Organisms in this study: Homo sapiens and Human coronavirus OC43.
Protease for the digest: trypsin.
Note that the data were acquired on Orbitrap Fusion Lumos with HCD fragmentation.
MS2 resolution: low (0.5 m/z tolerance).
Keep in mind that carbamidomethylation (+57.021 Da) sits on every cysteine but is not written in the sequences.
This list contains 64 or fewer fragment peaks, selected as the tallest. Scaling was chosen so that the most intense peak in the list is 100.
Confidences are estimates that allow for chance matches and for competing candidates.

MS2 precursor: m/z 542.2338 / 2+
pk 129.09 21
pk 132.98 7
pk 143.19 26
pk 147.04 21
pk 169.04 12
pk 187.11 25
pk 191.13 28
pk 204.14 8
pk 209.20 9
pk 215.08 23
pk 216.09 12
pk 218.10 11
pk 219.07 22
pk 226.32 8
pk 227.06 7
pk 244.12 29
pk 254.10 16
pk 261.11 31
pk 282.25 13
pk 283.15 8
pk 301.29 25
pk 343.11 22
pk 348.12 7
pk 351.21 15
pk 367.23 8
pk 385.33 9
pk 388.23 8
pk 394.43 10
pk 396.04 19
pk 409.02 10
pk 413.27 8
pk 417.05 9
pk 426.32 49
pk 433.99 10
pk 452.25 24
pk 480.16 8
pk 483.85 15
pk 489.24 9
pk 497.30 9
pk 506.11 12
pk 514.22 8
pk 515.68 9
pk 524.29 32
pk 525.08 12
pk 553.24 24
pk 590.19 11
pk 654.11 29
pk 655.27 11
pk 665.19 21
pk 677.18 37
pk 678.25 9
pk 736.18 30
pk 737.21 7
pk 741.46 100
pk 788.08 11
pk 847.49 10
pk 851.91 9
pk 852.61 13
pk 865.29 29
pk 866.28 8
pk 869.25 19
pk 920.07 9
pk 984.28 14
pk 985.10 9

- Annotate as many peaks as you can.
  147.04 = y1 | 204.14 = y2 | 261.11 = y5(2+) | 665.19 = y7 | 736.18 = y8 | 865.29 = y9 | 219.07 = b2 | 348.12 = b3 | 129.09 = y1-H2O | 590.19 = y6-H2O | 737.21 = y8 M+1 | 866.28 = y9 M+1

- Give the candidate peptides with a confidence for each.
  {"SMEAGSSTEGK": 0.99}

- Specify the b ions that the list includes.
  b2 and b3.

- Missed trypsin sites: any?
  None.

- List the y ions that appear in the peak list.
  y1, y2, y5, y7, y8 and y9.